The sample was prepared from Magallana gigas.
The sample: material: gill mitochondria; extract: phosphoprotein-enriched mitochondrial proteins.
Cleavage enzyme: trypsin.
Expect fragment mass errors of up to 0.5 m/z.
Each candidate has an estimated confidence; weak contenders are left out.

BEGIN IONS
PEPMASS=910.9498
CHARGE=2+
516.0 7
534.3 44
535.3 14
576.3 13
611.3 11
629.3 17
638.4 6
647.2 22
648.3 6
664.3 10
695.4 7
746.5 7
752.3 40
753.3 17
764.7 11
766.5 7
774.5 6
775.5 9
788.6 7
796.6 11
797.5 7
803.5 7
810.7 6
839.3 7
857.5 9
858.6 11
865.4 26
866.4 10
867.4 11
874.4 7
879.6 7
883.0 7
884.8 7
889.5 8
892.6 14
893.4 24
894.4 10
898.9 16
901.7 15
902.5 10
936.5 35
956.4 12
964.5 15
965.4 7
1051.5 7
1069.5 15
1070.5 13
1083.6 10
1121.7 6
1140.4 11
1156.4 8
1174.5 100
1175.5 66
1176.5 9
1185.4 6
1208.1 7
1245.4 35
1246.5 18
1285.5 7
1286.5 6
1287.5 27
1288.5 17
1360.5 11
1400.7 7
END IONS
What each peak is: 695.4 (y(5)); 752.3 (y(6) +G); 865.4 (y(7) +I); 964.5 (y(8) +V); 1174.5 (y(10) +PI); 1287.5 (y(11) +I); 534.3 (b(5)); 647.2 (b(6) +I); 857.5 (b(8) +PI); 956.4 (b(9) +V); 1069.5 (b(10) +I); 629.3 (b(6)-H2O); 839.3 (b(8)-H2O); 1051.5 (b(10)-H2O); 535.3 (b(5) isotope); 648.3 (b(6) isotope); 753.3 (y(6) isotope); 866.4 (y(7) isotope); 965.4 (y(8) isotope); 1070.5 (b(10) isotope); 1175.5 (y(10) isotope); 1288.5 (y(11) isotope)
Interpretation: DTTTDIPIVIGDEEFR
Est. probability: 0.90
Also possible: none in contention
PTMs: none
Intensity explained: 53%
Bonds covered: 6 of 15
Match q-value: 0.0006
Order taken from the database: D1-D5, P7-I8, D12-R16